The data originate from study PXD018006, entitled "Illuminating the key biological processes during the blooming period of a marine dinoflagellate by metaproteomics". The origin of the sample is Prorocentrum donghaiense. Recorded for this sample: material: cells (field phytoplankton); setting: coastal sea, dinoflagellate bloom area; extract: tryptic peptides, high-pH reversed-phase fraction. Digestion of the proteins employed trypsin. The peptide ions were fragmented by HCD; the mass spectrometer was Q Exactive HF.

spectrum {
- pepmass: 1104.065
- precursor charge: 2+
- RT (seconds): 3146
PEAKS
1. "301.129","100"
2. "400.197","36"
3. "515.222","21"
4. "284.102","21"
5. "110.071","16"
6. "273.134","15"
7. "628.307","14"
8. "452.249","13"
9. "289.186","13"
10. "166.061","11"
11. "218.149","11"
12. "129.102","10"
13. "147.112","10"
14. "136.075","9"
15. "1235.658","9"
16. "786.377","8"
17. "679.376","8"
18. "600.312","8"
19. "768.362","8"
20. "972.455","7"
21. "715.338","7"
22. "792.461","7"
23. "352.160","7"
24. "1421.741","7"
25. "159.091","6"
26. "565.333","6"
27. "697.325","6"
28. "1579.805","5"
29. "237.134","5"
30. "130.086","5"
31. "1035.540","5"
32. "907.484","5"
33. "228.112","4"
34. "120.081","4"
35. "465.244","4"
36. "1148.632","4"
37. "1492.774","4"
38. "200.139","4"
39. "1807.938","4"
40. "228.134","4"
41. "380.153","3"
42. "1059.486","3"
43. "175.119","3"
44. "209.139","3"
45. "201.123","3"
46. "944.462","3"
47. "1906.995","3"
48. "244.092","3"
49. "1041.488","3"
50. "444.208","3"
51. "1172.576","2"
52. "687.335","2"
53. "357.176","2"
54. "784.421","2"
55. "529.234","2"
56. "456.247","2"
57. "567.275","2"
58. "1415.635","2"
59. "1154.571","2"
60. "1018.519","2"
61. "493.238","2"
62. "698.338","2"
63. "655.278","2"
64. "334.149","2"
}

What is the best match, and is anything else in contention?
1. YHVDLSAWSLQDLNLYAAK, 90%

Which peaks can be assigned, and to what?
110.071: immonium H
129.102: y1-H2O
130.086: y1-NH3
136.075: immonium Y
147.112: y1
159.091: immonium W
200.139: y2-H2O
201.123: y2-NH3
209.139: HV-CO internal
218.149: y2
228.134: LN internal
237.134: HV internal
244.092: QD internal
273.134: a2
289.186: y3
301.129: b2
352.160: HVD internal
357.176: LQD internal
400.197: b3
444.208: SLQD internal
452.249: y4
456.247: DLNL internal
465.244: HVDL internal
515.222: b4
565.333: y5
600.312: a5
628.307: b5
679.376: y6
697.325: b6-H2O
715.338: b6
768.362: b7-H2O
786.377: b7
792.461: y7
907.484: y8
944.462: a8
972.455: b8
1018.519: y9-NH3
1035.540: y9
1059.486: b9
1148.632: y10
1172.576: b10
1235.658: y11
1421.741: y12
1492.774: y13
1579.805: y14
1906.995: y17

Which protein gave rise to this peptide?
Glycosyl transferase family 25 domain-containing protein (PCOR1329_LOCUS47808, A0ABN9UEB7, Prorocentrum cordatum), residues 282 to 300.